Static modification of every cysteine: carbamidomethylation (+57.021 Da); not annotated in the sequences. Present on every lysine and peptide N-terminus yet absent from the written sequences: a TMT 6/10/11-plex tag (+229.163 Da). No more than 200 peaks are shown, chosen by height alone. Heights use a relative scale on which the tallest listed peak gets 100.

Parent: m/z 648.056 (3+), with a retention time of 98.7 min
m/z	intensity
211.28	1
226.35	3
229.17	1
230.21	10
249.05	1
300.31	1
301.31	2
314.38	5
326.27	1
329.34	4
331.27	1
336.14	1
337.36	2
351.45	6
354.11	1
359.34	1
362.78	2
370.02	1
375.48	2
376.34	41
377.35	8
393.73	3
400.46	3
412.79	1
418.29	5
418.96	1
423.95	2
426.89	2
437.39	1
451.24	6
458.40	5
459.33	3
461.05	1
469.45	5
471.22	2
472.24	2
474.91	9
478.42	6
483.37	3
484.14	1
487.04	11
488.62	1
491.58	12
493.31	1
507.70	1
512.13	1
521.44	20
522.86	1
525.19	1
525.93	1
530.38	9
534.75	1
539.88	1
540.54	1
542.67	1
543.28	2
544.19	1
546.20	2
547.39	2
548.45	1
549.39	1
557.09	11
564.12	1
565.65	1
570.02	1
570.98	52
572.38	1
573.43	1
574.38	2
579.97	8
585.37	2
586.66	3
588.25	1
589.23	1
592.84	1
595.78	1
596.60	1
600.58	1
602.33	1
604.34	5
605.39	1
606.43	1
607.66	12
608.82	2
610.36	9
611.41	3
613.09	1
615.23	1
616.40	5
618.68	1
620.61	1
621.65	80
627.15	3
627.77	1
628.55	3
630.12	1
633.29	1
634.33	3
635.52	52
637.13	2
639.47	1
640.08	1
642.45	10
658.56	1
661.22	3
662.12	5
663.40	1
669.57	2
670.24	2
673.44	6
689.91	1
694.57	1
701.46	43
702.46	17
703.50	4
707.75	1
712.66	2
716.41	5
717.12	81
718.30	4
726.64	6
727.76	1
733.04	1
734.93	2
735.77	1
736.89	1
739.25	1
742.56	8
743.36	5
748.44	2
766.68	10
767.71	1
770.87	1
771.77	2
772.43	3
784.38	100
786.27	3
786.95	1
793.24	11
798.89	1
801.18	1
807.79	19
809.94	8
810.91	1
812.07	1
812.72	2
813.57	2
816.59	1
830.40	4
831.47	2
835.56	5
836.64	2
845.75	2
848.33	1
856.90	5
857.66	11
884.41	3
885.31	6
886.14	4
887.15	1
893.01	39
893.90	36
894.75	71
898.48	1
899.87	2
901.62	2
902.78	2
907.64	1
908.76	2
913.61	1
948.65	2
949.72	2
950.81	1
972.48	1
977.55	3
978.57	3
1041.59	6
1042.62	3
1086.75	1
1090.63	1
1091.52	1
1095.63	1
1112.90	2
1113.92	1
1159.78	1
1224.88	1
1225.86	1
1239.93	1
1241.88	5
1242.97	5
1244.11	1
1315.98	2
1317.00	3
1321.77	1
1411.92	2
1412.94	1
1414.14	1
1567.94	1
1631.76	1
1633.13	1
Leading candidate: VAARPQLFEPLDK
P(correct): 99%
Alternatives: none close
Modified residues: only the fixed ones
Formula: C84[13C]8H150N20[15N]2O23
Matched intensity: 36%
Bonds covered: 10 of 12
Precursor neutral mass: 1941.146 Da
Interpreted peaks: 784.38 is b12²⁺, 621.65 is b9²⁺, 701.46 is y4, 376.34 is y1, 807.79 is y12²⁺, 702.46 is y4+i, 491.58 is y10³⁺ or y2, 557.09 is b8²⁺, 642.45 is precursor-H2O³⁺, 377.35 is y1+i, 351.45 is y4²⁺, 726.64 is b11²⁺, 1241.88 is b9, 1242.97 is b9+i, 314.38 is b4²⁺, 604.34 is y3, 835.56 is b6-NH3, 329.34 is b1, 830.40 is y5, 483.37 is b7²⁺, 977.55 is y6, 400.46 is b2, 948.65 is b7-NH3, 836.64 is b6-NH3+i, 471.22 is b3, 813.57 is y5-NH3, 831.47 is y5+i, 605.39 is y3+i

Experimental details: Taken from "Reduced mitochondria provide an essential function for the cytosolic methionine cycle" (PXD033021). Sample from Paratrimastix pyriformis. The sample: material: cells; tmt channels: differential centrifugation subcellular fractions (LOPIT). The digest was prepared with trypsin. Instrument: Orbitrap Fusion; fragmentation: CID. Fragments were measured at unit resolution, so match them within 0.5 m/z.